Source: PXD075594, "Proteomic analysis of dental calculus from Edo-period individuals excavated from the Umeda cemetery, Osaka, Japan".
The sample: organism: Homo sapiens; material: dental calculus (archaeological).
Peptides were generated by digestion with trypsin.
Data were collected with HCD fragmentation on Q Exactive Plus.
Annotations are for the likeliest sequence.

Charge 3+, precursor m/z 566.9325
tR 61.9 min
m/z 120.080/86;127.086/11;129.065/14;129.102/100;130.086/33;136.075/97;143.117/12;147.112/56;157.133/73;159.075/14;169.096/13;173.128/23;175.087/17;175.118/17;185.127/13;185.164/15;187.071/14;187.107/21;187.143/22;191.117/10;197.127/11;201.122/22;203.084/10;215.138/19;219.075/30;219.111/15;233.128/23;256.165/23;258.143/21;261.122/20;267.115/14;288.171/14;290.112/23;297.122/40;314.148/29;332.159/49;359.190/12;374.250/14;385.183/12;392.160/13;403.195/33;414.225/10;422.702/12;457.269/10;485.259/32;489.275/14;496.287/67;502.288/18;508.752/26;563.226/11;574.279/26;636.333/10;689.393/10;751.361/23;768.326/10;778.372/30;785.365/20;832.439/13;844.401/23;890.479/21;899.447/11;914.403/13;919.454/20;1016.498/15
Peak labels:
* 147.112 = y_1 +K
* 374.250 = y_3 +AR
* 489.275 = y_4 +N(+0.98)
* 689.393 = y_6 +SL
* 919.454 = y_8 +DN(+0.98)
* 1016.498 = y_9 +P
* 508.752 = y_9 2+
* 129.065 = b_2 +GA
* 129.102 = y_1-H2O
* 130.086 = y_1-NH3
* 768.326 = b_14-NH3 2+
* 136.075 = immonium Y
Possible sequences:
1. GAPYMYPDN(+0.98)SLN(+0.98)ARK - highly likely
Mods: deamidation on N9 and deamidation on N12
Molecular formula: C74H111N19O25S
Precursor mass error: +2.2 ppm
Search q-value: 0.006
Observed mass: 1697.776 Da
Order not fixed by the main ion series: G1-A2, P3-Y6, D8-N9, S10-L11, A13-R14